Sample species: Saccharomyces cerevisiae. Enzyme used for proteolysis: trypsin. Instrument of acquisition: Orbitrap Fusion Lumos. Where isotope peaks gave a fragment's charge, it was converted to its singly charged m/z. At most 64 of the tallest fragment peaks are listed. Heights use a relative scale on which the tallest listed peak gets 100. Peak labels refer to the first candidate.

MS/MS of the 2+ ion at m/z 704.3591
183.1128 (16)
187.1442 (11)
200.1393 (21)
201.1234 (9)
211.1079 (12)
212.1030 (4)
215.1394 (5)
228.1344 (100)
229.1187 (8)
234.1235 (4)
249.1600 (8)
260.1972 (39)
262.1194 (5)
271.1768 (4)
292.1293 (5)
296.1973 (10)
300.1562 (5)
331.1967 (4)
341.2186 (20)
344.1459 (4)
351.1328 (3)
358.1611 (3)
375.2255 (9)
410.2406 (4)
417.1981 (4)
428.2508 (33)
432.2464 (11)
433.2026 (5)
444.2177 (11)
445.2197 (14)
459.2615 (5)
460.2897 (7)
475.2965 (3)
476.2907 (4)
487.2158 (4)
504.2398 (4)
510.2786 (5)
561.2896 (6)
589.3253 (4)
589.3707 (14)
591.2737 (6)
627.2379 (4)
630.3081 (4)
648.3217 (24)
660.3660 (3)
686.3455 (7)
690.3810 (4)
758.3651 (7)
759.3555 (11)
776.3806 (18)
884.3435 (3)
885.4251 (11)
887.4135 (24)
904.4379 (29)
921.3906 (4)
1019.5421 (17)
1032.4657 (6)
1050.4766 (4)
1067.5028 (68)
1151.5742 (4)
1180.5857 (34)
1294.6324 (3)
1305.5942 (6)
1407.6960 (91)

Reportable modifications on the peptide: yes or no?
Modifications to report: none.

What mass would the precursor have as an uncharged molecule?
1406.704 Da, i.e. (m/z − 1.00728) × 2.

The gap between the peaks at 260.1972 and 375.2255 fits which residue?
Gap 115.0283: aspartate (D), residue mass 115.0269.

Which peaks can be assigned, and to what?
m/z 200.1393: a2
m/z 201.1234: int(DL-CO)
m/z 211.1079: b2-NH3
m/z 228.1344: b2
m/z 229.1187: int(DL)
m/z 260.1972: y2
m/z 292.1293: int(YQ)
m/z 341.2186: b3
m/z 375.2255: y3
m/z 432.2464: y4
m/z 561.2896: y5
m/z 630.3081: y6-H2O
m/z 648.3217: y6
m/z 758.3651: y7-H2O
m/z 759.3555: y7-NH3
m/z 776.3806: y7
m/z 887.4135: y8-NH3
m/z 904.4379: y8
m/z 1050.4766: y9-NH3
m/z 1067.5028: y9
m/z 1180.5857: y10
m/z 1294.6324: y11

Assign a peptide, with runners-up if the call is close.
1. LNIYQQSEGDLK (0.99)

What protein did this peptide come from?
Nucleolar protein 16 (NOP16, P40007), residues 205 to 216.

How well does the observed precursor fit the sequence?
The theoretical value, m/z 704.3594, yields a relative error of -0.4 ppm.

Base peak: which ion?
m/z 228.1344 = b2; the first 2 residues (LN), charge 1+.

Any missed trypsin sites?
No.